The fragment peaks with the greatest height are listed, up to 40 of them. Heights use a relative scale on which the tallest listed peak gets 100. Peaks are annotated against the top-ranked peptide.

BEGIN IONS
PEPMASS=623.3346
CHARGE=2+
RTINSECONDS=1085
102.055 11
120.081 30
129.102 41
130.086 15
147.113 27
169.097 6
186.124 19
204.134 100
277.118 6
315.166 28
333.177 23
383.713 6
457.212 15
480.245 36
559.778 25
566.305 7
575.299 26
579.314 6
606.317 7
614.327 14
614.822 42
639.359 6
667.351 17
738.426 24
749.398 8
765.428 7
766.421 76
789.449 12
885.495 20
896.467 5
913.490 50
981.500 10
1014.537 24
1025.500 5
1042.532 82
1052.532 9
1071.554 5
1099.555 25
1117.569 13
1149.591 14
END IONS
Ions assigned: 147.113 = y1; 204.134 = y2; 333.177 = y3; 480.245 = y4; 579.314 = y5; 789.449 = y7; 457.212 = b4; 667.351 = b6; 766.421 = b7; 383.713 = b7^2+; 913.490 = b8; 1042.532 = b9; 1099.555 = b10; 129.102 = y1-H2O; 130.086 = y1-NH3; 186.124 = y2-H2O; 315.166 = y3-H2O; 749.398 = b7-NH3; 896.467 = b8-NH3; 1025.500 = b9-NH3; 639.359 = a6; 738.426 = a7; 885.495 = a8; 1014.537 = a9; 1071.554 = a10; 614.327 = p-H2O^2+; 614.822 = p-NH3^2+; 277.118 = int FE; 102.055 = imm. E; 120.081 = imm. F
Leading candidate: NGERPLVFEGK (99%)
Mods: none
Elemental formula: C55H88N16O17
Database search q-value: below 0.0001
Protein: 2-alkenal reductase (Amuc_0669, B2UPX1)
Protein positions: 476-486
Organism: Akkermansia muciniphila
Neutral mass: 1244.655 Da

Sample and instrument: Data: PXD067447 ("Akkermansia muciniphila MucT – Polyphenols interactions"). Sample source (organism): Akkermansia muciniphila ATCC BAA-835. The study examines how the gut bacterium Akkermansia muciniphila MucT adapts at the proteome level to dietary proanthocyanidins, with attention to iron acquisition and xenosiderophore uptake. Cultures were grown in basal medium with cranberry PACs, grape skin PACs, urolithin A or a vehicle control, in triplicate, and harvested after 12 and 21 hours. Digested with trypsin. Fragmentation was carried out by HCD, with Orbitrap Exploris 480 as the instrument.